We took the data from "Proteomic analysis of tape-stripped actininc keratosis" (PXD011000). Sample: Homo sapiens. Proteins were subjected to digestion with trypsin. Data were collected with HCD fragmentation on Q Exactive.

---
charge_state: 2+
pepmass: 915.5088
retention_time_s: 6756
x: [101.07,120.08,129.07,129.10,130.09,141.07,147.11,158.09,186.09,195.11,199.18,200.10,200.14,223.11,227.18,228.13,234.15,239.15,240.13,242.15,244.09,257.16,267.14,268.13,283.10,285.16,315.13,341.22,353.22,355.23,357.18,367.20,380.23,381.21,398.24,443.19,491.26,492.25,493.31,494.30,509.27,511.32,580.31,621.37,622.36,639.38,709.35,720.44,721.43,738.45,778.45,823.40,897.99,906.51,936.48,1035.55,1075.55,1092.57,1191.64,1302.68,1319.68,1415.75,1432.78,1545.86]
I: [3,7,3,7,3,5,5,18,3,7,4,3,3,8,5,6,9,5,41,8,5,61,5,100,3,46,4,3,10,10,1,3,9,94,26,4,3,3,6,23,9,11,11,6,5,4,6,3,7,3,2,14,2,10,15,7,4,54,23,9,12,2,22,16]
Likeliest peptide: no reliable match
Measured neutral mass: 1829.003 Da